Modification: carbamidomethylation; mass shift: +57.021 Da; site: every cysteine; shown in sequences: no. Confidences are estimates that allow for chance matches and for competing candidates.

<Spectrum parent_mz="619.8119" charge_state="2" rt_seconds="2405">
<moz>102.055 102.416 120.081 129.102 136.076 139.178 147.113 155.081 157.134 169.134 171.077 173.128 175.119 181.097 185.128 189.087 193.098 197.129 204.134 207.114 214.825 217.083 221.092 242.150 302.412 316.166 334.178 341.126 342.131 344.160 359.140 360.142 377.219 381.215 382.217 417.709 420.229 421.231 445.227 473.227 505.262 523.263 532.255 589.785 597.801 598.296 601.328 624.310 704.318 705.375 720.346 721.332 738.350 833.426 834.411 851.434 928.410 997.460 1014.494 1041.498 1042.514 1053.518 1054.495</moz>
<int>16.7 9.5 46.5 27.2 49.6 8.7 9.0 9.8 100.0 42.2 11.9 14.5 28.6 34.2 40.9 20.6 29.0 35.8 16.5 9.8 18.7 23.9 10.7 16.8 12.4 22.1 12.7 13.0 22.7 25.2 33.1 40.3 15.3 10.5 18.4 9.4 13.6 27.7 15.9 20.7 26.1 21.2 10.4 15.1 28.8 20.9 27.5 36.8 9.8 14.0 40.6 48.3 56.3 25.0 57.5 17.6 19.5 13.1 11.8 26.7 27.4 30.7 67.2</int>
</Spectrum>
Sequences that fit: none found
Precursor neutral mass: 1237.609 Da

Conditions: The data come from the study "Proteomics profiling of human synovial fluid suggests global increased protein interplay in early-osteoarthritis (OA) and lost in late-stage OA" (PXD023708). Sample origin: Homo sapiens. For digestion, trypsin was used. Mass spectrometer: Q Exactive HF-X. Fragmentation method: HCD.